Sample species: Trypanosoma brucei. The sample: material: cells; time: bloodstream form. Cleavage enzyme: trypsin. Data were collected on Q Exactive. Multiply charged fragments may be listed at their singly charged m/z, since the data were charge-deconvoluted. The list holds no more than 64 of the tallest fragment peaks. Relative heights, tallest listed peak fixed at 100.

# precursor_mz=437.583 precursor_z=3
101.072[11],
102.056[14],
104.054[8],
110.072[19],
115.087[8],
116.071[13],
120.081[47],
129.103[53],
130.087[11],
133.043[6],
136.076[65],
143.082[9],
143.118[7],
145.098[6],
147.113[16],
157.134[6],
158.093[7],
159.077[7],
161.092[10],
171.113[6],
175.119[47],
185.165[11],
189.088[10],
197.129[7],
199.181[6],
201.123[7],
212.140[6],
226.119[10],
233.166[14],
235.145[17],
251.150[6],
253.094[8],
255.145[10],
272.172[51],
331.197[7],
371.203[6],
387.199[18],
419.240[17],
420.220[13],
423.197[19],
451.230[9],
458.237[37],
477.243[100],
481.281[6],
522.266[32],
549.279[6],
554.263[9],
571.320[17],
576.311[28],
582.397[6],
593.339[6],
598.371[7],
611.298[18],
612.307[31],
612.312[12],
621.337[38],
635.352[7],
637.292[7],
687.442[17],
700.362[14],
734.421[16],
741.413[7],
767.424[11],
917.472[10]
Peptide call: AVHDVVLVGGSTR at M+1 - 0.90; or IKQLQELGEPR - 0.05
More than one peptide fits the precursor and some of the fragments.
Molecular formula: C56H96N18O18
Share of listed intensity explained: 32%
Bond coverage: 8 of 12
Residues the ladder does not order: A1-V2, H3-D4, G10-T12
Peak assignments, assuming the first:
- immonium H, 110.072
- a2, 143.118
- y1-NH3, 158.093
- b2, 171.113
- y1, 175.119
- y4, 420.220
- b4, 423.197
- internal VHDV, 451.230
- y5, 477.243
- b5, 522.266
- y6, 576.311
- a6, 593.339
- b6, 621.337
- b7, 734.421